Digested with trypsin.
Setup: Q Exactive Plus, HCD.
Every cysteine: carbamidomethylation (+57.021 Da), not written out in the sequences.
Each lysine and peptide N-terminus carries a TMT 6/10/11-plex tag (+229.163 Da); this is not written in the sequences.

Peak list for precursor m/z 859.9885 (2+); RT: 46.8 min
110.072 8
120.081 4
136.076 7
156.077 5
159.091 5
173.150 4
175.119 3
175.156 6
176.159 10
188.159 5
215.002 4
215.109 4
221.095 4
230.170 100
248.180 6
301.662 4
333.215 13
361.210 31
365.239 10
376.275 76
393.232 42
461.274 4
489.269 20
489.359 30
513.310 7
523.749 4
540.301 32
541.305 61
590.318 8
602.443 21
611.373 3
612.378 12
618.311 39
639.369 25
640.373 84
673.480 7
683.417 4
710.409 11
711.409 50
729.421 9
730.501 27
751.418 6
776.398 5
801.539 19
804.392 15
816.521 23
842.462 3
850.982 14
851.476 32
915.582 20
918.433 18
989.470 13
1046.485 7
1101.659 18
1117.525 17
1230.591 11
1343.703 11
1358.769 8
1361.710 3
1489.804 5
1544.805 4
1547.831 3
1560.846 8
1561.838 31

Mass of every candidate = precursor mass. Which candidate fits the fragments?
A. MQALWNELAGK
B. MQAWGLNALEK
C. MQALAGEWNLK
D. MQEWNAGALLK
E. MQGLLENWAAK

Answer: D
How many b and y ions does each candidate match? 5 for A, 5 for B, 7 for C, 18 for D and 5 for E.

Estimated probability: 99%
Fragment ions:
376.275 y1
489.359 y2
602.443 y3
673.480 y4
730.501 y5
801.539 y6
915.582 y7
1101.659 y8
1358.769 y10
361.210 b1
489.269 b2
618.311 b3
804.392 b4
918.433 b5
989.470 b6
1046.485 b7
1117.525 b8
1343.703 b10
333.215 a1
461.274 a2
590.318 a3
776.398 a4
850.982 precursor-18^2
851.476 precursor-17^2
159.091 immonium W
230.170 whole tag